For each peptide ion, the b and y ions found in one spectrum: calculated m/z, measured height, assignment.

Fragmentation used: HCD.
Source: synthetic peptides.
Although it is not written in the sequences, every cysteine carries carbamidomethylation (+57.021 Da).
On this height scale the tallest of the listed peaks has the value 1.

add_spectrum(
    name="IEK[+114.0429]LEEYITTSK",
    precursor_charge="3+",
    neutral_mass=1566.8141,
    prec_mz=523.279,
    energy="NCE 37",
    mz=[147.113, 234.145, 243.134, 335.193, 436.240, 485.272, 549.324, 712.388, 841.430, 856.441, 970.473, 1083.557],
    intensity=[0.30, 0.51, 0.34, 0.42, 1.00, 0.26, 0.47, 0.31, 0.19, 0.09, 0.12, 0.09],
    assignment=["y1", "y2", "b2", "y3", "y4", "b3", "y5", "y6", "y7", "b6", "y8", "y9"]
)

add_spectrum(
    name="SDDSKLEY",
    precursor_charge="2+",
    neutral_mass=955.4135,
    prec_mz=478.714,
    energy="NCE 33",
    mz=[182.081, 203.066, 318.093, 405.125, 533.220, 552.303, 639.335, 646.304, 754.362, 775.347, 869.389],
    intensity=[1.00, 0.83, 0.16, 0.11, 0.07, 0.17, 0.26, 0.16, 0.36, 0.14, 0.09],
    assignment=["y1", "b2", "b3", "b4", "b5", "y4", "y5", "b6", "y6", "b7", "y7"]
)

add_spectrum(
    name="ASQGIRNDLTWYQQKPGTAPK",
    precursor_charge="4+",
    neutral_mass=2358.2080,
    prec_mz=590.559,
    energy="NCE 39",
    mz=[147.113, 159.076, 244.166, 285.666, 315.203, 344.156, 349.713, 416.250, 473.272, 559.304, 570.325, 597.304, 634.999, 652.343, 691.701, 698.420, 702.867, 727.385, 826.478, 842.411, 954.537, 972.490, 1056.543, 1117.600, 1144.593, 1242.623, 1303.679],
    intensity=[0.26, 0.22, 0.76, 0.03, 0.11, 0.03, 0.02, 0.03, 0.09, 0.12, 1.00, 0.02, 0.02, 0.07, 0.02, 0.20, 0.03, 0.03, 0.13, 0.20, 0.09, 0.01, 0.07, 0.12, 0.02, 0.02, 0.02],
    assignment=["y1", "b2", "y2", "y6++", "y3", "b4", "y7++", "y4", "y5", "y10++", "y6", "b15+++", "y16+++", "y11++", "y18+++", "y7", "y12++", "b7", "y8", "b8", "y9", "b17++", "b10", "y10", "y20++", "b11", "y11"]
)

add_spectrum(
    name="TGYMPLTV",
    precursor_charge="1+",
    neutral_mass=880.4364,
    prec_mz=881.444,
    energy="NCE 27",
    mz=[219.134, 322.140, 332.218, 429.271, 453.180, 550.233, 560.311, 663.317, 764.365],
    intensity=[0.20, 0.46, 0.04, 1.00, 0.05, 0.06, 0.13, 0.09, 0.06],
    assignment=["y2", "b3", "y3", "y4", "b4", "b5", "y5", "b6", "b7"]
)

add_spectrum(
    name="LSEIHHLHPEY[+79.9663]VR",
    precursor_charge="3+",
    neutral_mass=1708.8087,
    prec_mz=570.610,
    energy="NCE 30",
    mz=[175.119, 201.123, 330.166, 372.160, 440.689, 484.259, 565.761, 634.290, 646.260, 690.832, 717.368, 743.312, 755.354, 798.870, 830.452, 880.371, 993.455, 1130.514],
    intensity=[0.11, 0.19, 0.10, 0.78, 0.22, 0.09, 0.32, 0.48, 0.07, 0.23, 0.19, 1.00, 0.23, 0.67, 0.08, 0.28, 0.08, 0.07],
    assignment=["y1", "b2", "b3", "y5++", "y6++", "b8++", "y8++", "y9++", "y4", "y10++", "b6", "y5", "y11++", "y12++", "b7", "y6", "y7", "y8"]
)

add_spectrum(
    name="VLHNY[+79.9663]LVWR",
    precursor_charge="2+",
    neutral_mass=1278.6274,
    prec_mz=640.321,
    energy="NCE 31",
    mz=[175.119, 213.160, 350.219, 361.198, 460.267, 464.262, 534.245, 573.351, 590.787, 707.291, 816.380, 820.375, 919.444, 930.423, 1067.482],
    intensity=[0.07, 0.02, 0.10, 0.07, 0.03, 0.02, 1.00, 0.03, 0.20, 0.04, 0.09, 0.02, 0.03, 0.35, 0.12],
    assignment=["y1", "b2", "b3", "y2", "y3", "b4", "y7++", "y4", "y8++", "b5", "y5", "b6", "b7", "y6", "y7"]
)

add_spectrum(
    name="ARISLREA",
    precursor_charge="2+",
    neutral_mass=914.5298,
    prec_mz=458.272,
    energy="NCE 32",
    mz=[228.146, 349.227, 375.199, 413.748, 422.754, 428.262, 488.283, 541.346, 575.315, 688.399],
    intensity=[0.06, 0.16, 0.04, 0.08, 1.00, 0.09, 0.03, 0.08, 0.23, 0.39],
    assignment=["b2", "b6++", "y3", "b7++", "y7++", "b4", "y4", "b5", "y5", "y6"]
)

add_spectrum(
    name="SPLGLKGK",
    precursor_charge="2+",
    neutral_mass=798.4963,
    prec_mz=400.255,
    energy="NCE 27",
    mz=[147.113, 185.092, 204.134, 298.176, 308.213, 332.229, 355.198, 356.739, 445.313, 468.282, 502.335, 596.377, 615.419, 653.398, 712.472],
    intensity=[0.05, 0.37, 0.09, 0.10, 0.16, 0.09, 0.05, 1.00, 0.08, 0.04, 0.82, 0.01, 0.67, 0.02, 0.05],
    assignment=["y1", "b2", "y2", "b3", "y6++", "y3", "b4", "y7++", "y4", "b5", "y5", "b6", "y6", "b7", "y7"]
)

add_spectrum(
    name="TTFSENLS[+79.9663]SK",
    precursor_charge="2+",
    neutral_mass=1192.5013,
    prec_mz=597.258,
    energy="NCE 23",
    mz=[147.113, 203.103, 234.145, 350.171, 401.143, 437.203, 496.210, 546.734, 566.246, 628.270, 757.313, 793.373, 844.345, 991.413, 1092.461],
    intensity=[0.04, 0.73, 0.06, 0.04, 0.11, 0.06, 0.26, 0.08, 0.15, 0.07, 0.08, 0.03, 0.52, 1.00, 0.03],
    assignment=["y1", "b2", "y2", "b3", "y3", "b4", "y8++", "y9++", "b5", "y5", "y6", "b7", "y7", "y8", "y9"]
)

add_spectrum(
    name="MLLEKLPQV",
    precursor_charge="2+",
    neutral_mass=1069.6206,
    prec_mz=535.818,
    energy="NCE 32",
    mz=[118.086, 245.132, 246.145, 343.198, 357.213, 358.216, 456.282, 584.377, 615.353, 713.419, 728.438, 825.490, 826.503, 939.587, 953.549],
    intensity=[0.12, 0.52, 0.07, 1.00, 0.05, 0.08, 0.13, 0.13, 0.04, 0.26, 0.14, 0.04, 0.44, 0.06, 0.05],
    assignment=["y1", "b2", "y2", "y3", "y6++", "b3", "y4", "y5", "b5", "y6", "b6", "b7", "y7", "y8", "b8"]
)